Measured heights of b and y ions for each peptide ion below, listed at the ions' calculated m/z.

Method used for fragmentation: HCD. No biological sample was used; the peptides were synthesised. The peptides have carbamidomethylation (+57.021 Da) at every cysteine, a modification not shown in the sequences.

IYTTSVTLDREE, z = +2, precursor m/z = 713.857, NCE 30
```
(148.0604, 0.19) [y(1)]
(277.1030, 0.02) [y(2)]
(277.1547, 0.56) [b(2)]
(378.2024, 0.15) [b(3)]
(433.2041, 0.15) [y(3)]
(479.2500, 0.02) [b(4)]
(525.2591, 0.02) [y(9)²⁺]
(548.2311, 0.19) [y(4)]
(566.2820, 0.03) [b(5)]
(575.7830, 0.04) [y(10)²⁺]
(640.3301, 0.08) [b(11)²⁺]
(661.3151, 0.21) [y(5)]
(665.3505, 0.02) [b(6)]
(762.3629, 0.87) [y(6)]
(861.4312, 0.38) [y(7)]
(948.4633, 0.61) [y(8)]
(1049.5110, 0.48) [y(9)]
(1150.5586, 1.00) [y(10)]
(1279.6528, 0.03) [b(11)]
(1313.6219, 0.13) [y(11)]
```

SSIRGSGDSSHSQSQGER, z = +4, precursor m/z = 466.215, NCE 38
```
(175.0713, 0.19) [b(2)]
(175.1190, 0.50) [y(1)]
(304.1616, 0.04) [y(2)]
(361.1830, 0.50) [y(3)]
(444.2565, 0.02) [b(4)]
(464.7152, 0.17) [y(8)²⁺]
(489.2416, 0.17) [y(4)]
(501.2780, 0.04) [b(5)]
(508.2312, 0.04) [y(9)²⁺]
(525.5682, 0.02) [y(15)³⁺]
(536.2443, 0.13) [b(11)²⁺]
(551.7473, 0.07) [y(10)²⁺]
(563.2629, 0.05) [y(16)³⁺]
(576.2736, 0.51) [y(5)]
(579.7603, 0.06) [b(12)²⁺]
(592.2736, 0.08) [y(17)³⁺]
(637.7714, 0.03) [y(12)²⁺]
(643.7896, 0.03) [b(13)²⁺]
(645.3315, 0.05) [b(7)]
(687.3057, 0.22) [b(14)²⁺]
(704.3322, 0.29) [y(6)]
(709.7982, 0.01) [y(14)²⁺]
(760.3584, 0.41) [b(8)]
(779.8456, 0.02) [b(16)²⁺]
(791.3642, 1.00) [y(7)]
(847.3904, 0.29) [b(9)]
(928.4232, 0.09) [y(8)]
(934.4225, 0.10) [b(10)]
(1015.4551, 0.02) [y(9)]
```

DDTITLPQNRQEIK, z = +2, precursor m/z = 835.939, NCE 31
```
(147.1128, 0.07) [y(1)]
(231.0612, 0.05) [b(2)]
(260.1969, 0.10) [y(2)]
(332.1089, 0.25) [b(3)]
(445.1929, 0.09) [b(4)]
(506.7803, 0.15) [y(8)²⁺]
(517.2980, 0.02) [y(4)]
(546.2406, 0.16) [b(5)]
(563.3224, 0.07) [y(9)²⁺]
(613.8462, 0.10) [y(10)²⁺]
(659.3246, 0.03) [b(6)]
(670.3882, 0.04) [y(11)²⁺]
(673.3992, 0.01) [y(5)]
(706.3442, 0.02) [b(12)²⁺]
(720.9121, 0.19) [y(12)²⁺]
(778.4255, 0.09) [y(13)²⁺]
(787.4421, 0.03) [y(6)]
(915.5007, 0.02) [y(7)]
(1012.5534, 1.00) [y(8)]
(1125.6375, 0.16) [y(9)]
(1154.5801, 0.01) [b(10)]
(1226.6852, 0.26) [y(10)]
(1339.7692, 0.01) [y(11)]
(1411.6812, 0.09) [b(12)]
(1524.7653, 0.03) [b(13)]
```

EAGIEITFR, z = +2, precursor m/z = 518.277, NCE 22
```
(175.1190, 0.04) [y(1)]
(201.0870, 0.09) [b(2)]
(258.1085, 0.07) [b(3)]
(322.1874, 0.09) [y(2)]
(333.1845, 0.02) [y(5)²⁺]
(371.1925, 0.07) [b(4)]
(389.7265, 0.03) [y(6)²⁺]
(418.2372, 0.04) [y(7)²⁺]
(423.2350, 0.43) [y(3)]
(453.7558, 0.02) [y(8)²⁺]
(536.3191, 0.44) [y(4)]
(665.3617, 1.00) [y(5)]
(778.4457, 0.04) [y(6)]
(835.4672, 0.26) [y(7)]
(906.5043, 0.01) [y(8)]
```

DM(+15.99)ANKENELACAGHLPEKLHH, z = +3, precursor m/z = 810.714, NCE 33
```
(156.0768, 1.00) [y(1)]
(263.0696, 0.17) [b(2)]
(293.1357, 0.14) [y(2)]
(334.1067, 0.06) [b(3)]
(406.2197, 0.05) [y(3)]
(448.1497, 0.02) [b(4)]
(474.6900, 0.05) [b(8)²⁺]
(505.7802, 0.04) [y(8)²⁺]
(531.2321, 0.02) [b(9)²⁺]
(534.3147, 0.07) [y(4)]
(649.8248, 0.03) [y(11)²⁺]
(663.3573, 0.02) [y(5)]
(685.3433, 0.07) [y(12)²⁺]
(705.2872, 0.04) [b(6)]
(741.8854, 0.02) [y(13)²⁺]
(760.4100, 0.42) [y(6)]
(779.3246, 0.09) [b(14)²⁺]
(863.4281, 0.05) [y(15)²⁺]
(873.4941, 0.10) [y(7)]
(927.9494, 0.05) [y(16)²⁺]
(948.3727, 0.06) [b(8)]
(991.9969, 0.02) [y(17)²⁺]
(1010.5530, 0.03) [y(8)]
(1061.4568, 0.03) [b(9)]
(1067.5745, 0.04) [y(9)]
(1084.5369, 0.03) [y(19)²⁺]
(1138.0333, 0.02) [b(20)²⁺]
(1369.6793, 0.02) [y(12)]
```

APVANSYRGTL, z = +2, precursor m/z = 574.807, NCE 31
```
(132.1019, 0.02) [y(1)]
(169.0972, 0.33) [b(2)]
(268.1656, 0.21) [b(3)]
(339.2027, 0.08) [b(4)]
(446.2722, 0.02) [y(4)]
(453.2456, 0.01) [b(5)]
(509.2592, 0.02) [b(10)²⁺]
(539.2880, 0.35) [y(10)²⁺]
(609.3355, 0.07) [y(5)]
(696.3675, 0.17) [y(6)]
(810.4105, 0.43) [y(7)]
(881.4476, 1.00) [y(8)]
(980.5160, 0.47) [y(9)]
(1077.5687, 0.04) [y(10)]
```

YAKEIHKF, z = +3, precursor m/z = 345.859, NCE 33
```
(166.0863, 0.53) [y(1)]
(216.1237, 0.11) [y(3)²⁺]
(235.1077, 0.10) [b(2)]
(272.6657, 0.08) [y(4)²⁺]
(294.1812, 1.00) [y(2)]
(401.2345, 0.22) [y(6)²⁺]
(431.2401, 0.94) [y(3)]
(436.7531, 0.20) [y(7)²⁺]
(492.2453, 0.21) [b(4)]
(544.3242, 0.24) [y(4)]
(673.3668, 0.52) [y(5)]
```